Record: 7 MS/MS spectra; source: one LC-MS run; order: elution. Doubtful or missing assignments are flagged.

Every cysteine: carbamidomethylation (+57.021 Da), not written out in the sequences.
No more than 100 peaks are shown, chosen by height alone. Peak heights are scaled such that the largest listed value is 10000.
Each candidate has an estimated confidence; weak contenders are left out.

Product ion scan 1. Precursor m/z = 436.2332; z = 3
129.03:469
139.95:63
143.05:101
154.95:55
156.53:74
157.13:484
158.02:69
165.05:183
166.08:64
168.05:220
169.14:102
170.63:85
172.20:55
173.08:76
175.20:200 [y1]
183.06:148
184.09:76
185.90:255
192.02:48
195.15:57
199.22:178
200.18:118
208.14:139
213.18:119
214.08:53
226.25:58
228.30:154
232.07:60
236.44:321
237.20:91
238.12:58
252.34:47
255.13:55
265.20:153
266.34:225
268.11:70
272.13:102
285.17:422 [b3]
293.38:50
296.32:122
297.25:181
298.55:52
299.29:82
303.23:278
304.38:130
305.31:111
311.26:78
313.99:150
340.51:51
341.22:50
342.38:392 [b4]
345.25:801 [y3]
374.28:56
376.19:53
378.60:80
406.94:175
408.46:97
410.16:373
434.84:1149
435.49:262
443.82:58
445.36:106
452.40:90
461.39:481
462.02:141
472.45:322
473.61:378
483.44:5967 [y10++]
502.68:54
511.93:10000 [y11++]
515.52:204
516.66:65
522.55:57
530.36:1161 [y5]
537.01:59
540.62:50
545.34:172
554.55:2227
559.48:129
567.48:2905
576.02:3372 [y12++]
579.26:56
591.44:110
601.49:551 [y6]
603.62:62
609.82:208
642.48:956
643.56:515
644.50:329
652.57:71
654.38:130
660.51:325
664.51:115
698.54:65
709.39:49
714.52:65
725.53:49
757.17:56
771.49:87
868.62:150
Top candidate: GVQGPP[Oxidation]GPAGKP[Oxidation]GR
Posterior probability: 70%
Neutral mass: 1305.678 Da

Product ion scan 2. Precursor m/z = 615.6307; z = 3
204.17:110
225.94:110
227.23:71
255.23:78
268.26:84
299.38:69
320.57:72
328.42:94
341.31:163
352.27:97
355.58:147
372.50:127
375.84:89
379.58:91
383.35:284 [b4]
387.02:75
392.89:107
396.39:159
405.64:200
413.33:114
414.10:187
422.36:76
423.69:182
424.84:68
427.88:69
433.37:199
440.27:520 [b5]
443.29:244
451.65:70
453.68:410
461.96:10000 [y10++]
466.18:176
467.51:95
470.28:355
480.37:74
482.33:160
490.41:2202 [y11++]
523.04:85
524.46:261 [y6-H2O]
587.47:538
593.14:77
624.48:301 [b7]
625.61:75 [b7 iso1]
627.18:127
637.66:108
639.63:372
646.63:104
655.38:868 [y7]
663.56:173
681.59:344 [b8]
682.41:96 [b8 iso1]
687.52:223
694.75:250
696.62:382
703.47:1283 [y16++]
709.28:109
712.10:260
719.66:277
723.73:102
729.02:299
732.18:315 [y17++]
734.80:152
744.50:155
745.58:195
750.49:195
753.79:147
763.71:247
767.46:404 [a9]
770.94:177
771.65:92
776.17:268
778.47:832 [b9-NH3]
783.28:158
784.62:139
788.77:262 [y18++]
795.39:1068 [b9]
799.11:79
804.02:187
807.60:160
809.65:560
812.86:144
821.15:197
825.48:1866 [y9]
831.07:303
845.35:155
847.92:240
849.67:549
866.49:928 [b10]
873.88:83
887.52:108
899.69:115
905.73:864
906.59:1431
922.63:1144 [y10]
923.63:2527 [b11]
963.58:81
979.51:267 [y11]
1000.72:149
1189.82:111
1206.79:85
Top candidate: VGP[Oxidation]P[Oxidation]GPSGNAGPP[Oxidation]GP[Oxidation]P[Oxidation]GPAGK
Posterior probability: 50%
Also possible: VGP[Oxidation]P[Oxidation]GPSGNAGPP[Oxidation]GPP[Oxidation]GP[Oxidation]AGK, probability 15%
The site of the modification is ambiguous.
Neutral mass: 1843.870 Da

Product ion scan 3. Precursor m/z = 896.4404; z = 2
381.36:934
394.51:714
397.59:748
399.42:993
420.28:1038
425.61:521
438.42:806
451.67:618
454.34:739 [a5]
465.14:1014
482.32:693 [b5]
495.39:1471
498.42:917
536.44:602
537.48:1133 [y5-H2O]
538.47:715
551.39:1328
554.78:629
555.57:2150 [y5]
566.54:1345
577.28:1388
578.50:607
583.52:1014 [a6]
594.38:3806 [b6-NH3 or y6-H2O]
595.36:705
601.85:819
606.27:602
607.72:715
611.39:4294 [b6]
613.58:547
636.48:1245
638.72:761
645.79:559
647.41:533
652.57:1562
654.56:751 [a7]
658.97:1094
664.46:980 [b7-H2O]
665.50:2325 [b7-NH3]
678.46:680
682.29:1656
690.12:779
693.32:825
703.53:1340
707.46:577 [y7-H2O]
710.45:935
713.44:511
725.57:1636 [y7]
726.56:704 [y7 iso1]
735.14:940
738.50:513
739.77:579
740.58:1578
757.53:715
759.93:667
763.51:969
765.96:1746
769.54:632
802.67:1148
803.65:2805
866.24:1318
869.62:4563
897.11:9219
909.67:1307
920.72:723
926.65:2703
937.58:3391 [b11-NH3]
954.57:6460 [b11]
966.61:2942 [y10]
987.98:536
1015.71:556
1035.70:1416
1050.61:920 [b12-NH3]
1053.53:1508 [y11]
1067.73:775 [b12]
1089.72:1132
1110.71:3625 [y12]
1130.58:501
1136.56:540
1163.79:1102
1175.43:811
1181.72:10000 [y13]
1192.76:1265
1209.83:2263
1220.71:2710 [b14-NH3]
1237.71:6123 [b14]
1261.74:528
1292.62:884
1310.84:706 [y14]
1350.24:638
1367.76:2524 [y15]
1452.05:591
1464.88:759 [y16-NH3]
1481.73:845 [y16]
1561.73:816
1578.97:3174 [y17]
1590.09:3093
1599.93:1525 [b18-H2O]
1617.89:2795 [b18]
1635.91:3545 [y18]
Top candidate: RGPNGEAGSAGP[Oxidation]P[Oxidation]GPP[Oxidation]GLR
Posterior probability: 70%
Also possible: RGPNGEAGSAGP[Oxidation]P[Oxidation]GP[Oxidation]PGLR, probability 5%
The site of the modification is ambiguous.
Neutral mass: 1790.866 Da

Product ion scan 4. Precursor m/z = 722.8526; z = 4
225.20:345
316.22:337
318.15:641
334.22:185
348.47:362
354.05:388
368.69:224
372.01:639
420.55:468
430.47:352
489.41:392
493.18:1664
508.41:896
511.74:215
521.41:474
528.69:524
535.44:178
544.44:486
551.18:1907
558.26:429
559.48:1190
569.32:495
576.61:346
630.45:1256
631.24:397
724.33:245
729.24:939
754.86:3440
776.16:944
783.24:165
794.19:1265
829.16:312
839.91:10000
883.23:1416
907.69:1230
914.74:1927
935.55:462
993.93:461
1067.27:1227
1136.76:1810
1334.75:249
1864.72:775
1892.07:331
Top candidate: no peptide assigned
Neutral mass: 2887.381 Da

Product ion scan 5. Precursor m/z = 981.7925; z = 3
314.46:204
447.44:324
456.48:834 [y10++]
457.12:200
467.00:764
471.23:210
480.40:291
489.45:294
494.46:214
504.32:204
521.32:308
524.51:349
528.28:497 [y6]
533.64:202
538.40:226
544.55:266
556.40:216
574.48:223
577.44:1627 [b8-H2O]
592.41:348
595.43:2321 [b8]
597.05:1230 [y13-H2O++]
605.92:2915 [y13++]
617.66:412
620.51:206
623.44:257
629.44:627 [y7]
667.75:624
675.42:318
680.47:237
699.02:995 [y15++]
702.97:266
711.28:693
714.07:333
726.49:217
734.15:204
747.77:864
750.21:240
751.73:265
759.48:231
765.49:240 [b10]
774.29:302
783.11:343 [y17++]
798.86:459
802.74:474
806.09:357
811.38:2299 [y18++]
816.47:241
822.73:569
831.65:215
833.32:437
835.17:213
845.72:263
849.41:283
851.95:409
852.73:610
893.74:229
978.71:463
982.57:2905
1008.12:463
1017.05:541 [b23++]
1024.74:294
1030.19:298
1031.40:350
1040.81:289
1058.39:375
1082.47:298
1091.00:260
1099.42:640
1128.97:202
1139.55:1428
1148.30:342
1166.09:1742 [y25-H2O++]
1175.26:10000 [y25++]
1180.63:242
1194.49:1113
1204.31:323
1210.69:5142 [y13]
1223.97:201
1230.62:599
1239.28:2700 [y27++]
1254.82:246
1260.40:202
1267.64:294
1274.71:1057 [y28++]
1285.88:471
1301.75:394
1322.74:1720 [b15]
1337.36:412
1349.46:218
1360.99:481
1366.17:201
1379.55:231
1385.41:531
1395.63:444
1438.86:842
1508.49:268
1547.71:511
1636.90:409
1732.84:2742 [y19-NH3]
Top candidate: GPP[Oxidation]GAAGAP[Oxidation]GPQGFQGPAGEP[Oxidation]GEPGQTGPAGAR
Posterior probability: 65%
Neutral mass: 2942.356 Da

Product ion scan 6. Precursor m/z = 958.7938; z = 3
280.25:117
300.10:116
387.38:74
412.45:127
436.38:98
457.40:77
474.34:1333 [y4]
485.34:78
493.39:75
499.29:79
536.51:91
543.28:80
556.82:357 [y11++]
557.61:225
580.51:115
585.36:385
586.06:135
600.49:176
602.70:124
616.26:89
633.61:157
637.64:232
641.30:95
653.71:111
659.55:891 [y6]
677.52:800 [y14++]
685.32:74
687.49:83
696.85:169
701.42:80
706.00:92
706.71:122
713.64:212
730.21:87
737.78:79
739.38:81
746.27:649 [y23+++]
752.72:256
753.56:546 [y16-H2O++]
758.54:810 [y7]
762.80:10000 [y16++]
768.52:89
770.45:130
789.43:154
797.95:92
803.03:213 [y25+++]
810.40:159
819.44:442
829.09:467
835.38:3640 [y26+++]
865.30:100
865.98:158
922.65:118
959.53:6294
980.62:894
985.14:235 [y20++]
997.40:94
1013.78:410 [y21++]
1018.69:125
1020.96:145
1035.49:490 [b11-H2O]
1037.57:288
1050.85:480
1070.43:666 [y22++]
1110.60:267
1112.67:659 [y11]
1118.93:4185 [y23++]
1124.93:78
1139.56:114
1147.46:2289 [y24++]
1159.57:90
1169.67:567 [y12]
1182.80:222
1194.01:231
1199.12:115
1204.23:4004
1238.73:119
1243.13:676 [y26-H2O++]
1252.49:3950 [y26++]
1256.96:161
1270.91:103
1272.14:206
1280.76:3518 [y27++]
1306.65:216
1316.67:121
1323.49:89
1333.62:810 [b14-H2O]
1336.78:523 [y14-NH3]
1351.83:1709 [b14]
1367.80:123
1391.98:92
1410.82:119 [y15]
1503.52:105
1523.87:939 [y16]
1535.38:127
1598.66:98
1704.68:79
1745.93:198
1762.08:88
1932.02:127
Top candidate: GEQGPP[Oxidation]GPP[Oxidation]GFQGLP[Oxidation]GPSGPAGEVGKP[Oxidation]GER
Posterior probability: 65%
Neutral mass: 2873.360 Da

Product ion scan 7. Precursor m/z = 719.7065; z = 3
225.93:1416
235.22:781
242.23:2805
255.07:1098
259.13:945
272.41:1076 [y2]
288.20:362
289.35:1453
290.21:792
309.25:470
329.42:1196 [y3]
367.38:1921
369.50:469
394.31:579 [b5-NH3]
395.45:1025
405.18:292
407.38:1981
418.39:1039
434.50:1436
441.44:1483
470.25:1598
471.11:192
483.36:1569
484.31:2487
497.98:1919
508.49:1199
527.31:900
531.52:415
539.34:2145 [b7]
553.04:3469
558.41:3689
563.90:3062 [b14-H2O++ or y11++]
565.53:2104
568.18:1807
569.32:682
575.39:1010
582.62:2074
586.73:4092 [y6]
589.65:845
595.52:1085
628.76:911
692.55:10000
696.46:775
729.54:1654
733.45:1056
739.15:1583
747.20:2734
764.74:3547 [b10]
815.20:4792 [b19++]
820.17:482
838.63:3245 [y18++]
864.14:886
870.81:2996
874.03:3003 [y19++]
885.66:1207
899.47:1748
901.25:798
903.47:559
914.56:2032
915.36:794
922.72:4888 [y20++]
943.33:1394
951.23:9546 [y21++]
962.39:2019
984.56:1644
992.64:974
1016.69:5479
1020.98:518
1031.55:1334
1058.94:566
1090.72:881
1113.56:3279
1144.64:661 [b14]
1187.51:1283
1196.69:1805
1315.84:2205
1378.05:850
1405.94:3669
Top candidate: GAQGPAGPAGPP[Oxidation]GLIGEQGISGPR
Posterior probability: 35%
Neutral mass: 2156.098 Da

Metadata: This sample is of Homo sapiens origin. Sample conditions: material: ovary; clinical group: healthy; extract: ECM-enriched fraction. Proteins were subjected to digestion with trypsin. Which instrument? Q Exactive. Fragment tolerance: 0.5 m/z.